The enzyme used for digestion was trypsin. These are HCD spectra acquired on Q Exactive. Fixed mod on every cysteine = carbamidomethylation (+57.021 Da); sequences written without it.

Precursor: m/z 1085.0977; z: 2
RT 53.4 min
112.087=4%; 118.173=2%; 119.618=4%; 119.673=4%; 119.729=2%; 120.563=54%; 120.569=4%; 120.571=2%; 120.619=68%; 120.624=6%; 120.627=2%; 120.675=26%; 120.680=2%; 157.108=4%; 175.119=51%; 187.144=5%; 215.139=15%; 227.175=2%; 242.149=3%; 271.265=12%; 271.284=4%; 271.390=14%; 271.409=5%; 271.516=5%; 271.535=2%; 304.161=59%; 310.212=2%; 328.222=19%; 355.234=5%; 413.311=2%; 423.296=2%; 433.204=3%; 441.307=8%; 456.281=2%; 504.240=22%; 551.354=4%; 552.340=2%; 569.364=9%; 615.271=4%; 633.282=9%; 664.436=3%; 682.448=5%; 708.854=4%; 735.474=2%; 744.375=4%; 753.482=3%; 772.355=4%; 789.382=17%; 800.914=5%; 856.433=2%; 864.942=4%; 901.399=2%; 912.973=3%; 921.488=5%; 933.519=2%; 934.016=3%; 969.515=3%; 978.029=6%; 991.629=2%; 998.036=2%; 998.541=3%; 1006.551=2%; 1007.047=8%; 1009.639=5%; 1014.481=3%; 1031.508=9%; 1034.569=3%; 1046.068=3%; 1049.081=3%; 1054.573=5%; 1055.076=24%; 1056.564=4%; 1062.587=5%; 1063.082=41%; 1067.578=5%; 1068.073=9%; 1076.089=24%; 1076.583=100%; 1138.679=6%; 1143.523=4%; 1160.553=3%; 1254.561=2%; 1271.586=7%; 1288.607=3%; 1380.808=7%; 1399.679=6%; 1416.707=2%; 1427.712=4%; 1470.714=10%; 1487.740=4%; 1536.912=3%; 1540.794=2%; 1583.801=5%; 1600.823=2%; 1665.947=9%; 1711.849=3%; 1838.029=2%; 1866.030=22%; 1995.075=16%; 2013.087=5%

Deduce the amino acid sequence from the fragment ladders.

A precursor at m/z 1085.0977 with charge 2+ means a neutral mass of 2168.181 Da.

y series, read from the C-terminus, beginning at water plus a proton (19.018):
y1 175.119: +156.101 = R
y2 304.161: +129.042 = E
y3 433.204: +129.043 = E
y4 504.240: +71.036 = A
y5 633.282: +129.042 = E
y6 789.382: +156.100 = R
y8 1031.508: +242.126 = a mass that would fit E + L/I, or K + N
y9 1160.553: +129.045 = E
y10 1288.607: +128.054 = Q
y11 1416.707: +128.100 = K
y12 1487.740: +71.033 = A
y13 1600.823: +113.083 = L/I
Remaining mass between the last y ion and MH+: 568.37 = a gap (residues unknown)

In the b series, reading runs from the N-terminus and begins at a proton (1.007):
b2 215.139: +214.132 = a mass that would fit L/I + T
b3 328.222: +113.083 = L/I
b4 441.307: +113.085 = L/I
b5 569.364: +128.057 = Q
b6 682.448: +113.084 = L/I
b7 753.482: +71.034 = A
b9 1009.639: +256.157 = a mass that would fit K + Q
b10 1138.679: +129.040 = E
b12 1380.808: +242.129 = a mass that would fit E + L/I, or K + N
b13 1536.912: +156.104 = R
b14 1665.947: +129.035 = E
b16 1866.030: +200.083 = a mass that would fit A + E
b17 1995.075: +129.045 = E
From: last b ion; to: whole peptide (MH+ - H2O); difference: 156.10 = R

Combined: <gap 214.132>LLQLAKQE<gap 242.129>REAEER. These steps give only the mass of each gap. Mass does not tell L from I, so L stands for either.

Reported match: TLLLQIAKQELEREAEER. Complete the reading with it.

214.132 Da is TL, whose residues add up to 214.132.
242.129 Da is LE, whose residues add up to 242.127.
Total: 2168.180 Da calculated, 2168.181 Da from the precursor.

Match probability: 0.99
Interpreted peaks: 112.087 immonium R-NH3, 157.108 y1-H2O, 175.119 y1, 187.144 a2, 215.139 b2, 227.175 int(LL), 242.149 int(LQ), 304.161 y2, 310.212 b3-H2O, 328.222 b3, 355.234 int(LLQ), 413.311 a4, 423.296 b4-H2O, 433.204 y3, 441.307 b4, 504.240 y4, 551.354 b5-H2O, 552.340 b5-NH3, 569.364 b5, 615.271 y5-H2O, 633.282 y5, 664.436 b6-H2O, 682.448 b6, 708.854 y11++, 735.474 b7-H2O, 744.375 y12++, 753.482 b7, 772.355 y6-NH3, 789.382 y6, 800.914 y13++, 856.433 y14-NH3++, 864.942 y14++, 901.399 y7-NH3, 912.973 y15-NH3++, 921.488 y15++, 933.519 b16++, 934.016 b16++ iso1, 969.515 y16-NH3++, 978.029 y16++, 991.629 b9-H2O, 998.036 b17++, 998.541 b17++ iso1, 1009.639 b9, 1014.481 y8-NH3, 1031.508 y8, 1034.569 y17++, 1076.089 precursor-H2O++, 1076.583 precursor-NH3++, 1138.679 b10, 1143.523 y9-NH3, 1160.553 y9, 1271.586 y10-NH3, 1288.607 y10, 1380.808 b12, 1399.679 y11-NH3, 1416.707 y11, 1470.714 y12-NH3, 1487.740 y12, 1536.912 b13, 1583.801 y13-NH3, 1600.823 y13, 1665.947 b14, 1711.849 y14-NH3, 1838.029 a16, 1866.030 b16, 1995.075 b17